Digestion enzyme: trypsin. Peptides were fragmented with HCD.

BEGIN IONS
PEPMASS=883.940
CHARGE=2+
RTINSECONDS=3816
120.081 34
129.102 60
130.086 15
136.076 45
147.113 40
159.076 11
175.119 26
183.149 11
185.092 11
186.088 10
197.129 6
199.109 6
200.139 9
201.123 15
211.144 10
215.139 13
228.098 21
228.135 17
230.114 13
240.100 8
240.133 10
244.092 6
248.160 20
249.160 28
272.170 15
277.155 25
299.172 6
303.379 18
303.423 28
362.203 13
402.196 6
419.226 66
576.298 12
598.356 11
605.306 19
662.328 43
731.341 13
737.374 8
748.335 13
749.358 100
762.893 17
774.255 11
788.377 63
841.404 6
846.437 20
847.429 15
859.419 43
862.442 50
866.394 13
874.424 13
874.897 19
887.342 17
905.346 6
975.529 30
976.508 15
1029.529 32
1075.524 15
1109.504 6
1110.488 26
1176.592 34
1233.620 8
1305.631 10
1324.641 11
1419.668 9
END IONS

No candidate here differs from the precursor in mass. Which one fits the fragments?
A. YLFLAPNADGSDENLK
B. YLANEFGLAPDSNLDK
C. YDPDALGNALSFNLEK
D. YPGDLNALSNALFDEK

The answer is B.

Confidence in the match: fairly high
Assigned peaks: y1 at 147.113, y5 at 576.298, y7 at 788.377, y8 at 859.419, y10 at 1029.529, y11 at 1176.592, y12 at 1305.631, y13 at 1419.668, b2 at 277.155, y1-H2O at 129.102, y1-NH3 at 130.086, y8-H2O at 841.404, a2 at 249.160, LAN internal at 299.172, Imm-F at 120.081, Imm-Y at 136.076